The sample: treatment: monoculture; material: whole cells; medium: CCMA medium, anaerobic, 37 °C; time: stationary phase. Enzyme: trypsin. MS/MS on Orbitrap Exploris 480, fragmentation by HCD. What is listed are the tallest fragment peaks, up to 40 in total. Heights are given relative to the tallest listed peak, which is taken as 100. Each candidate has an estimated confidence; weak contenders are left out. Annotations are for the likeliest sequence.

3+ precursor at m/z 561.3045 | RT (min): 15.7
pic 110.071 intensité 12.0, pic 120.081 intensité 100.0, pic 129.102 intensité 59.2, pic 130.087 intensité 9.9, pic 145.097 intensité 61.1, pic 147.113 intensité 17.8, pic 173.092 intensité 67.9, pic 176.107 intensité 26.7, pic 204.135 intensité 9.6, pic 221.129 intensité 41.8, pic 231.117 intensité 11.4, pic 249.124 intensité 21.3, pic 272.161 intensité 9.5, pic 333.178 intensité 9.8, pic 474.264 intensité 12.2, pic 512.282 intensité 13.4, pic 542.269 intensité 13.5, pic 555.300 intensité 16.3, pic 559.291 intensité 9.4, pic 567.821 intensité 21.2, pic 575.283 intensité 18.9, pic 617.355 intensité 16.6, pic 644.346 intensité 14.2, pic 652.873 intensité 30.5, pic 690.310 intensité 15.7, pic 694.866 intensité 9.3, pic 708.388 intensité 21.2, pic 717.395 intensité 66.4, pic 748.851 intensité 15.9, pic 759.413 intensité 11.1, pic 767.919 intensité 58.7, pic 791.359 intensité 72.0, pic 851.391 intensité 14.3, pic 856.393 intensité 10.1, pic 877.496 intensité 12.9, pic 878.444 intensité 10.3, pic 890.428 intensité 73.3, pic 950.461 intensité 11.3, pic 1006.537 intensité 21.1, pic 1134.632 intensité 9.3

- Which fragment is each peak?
  147.11 y1; 877.50 y7; 1006.54 y8; 1134.63 y9; 567.82 y9^2; 617.36 y10^2; 652.87 y11^2; 717.40 y12^2; 767.92 y13^2; 512.28 y13^3; 249.12 b2; 129.10 y1-H2O; 130.09 y1-NH3; 708.39 y12-H2O^2; 759.41 y13-NH3^2; 221.13 a2; 555.30 p-H2O^3; 120.08 imm. F

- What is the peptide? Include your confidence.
    FTEAVKEMTDRVKK [near certain, 99%]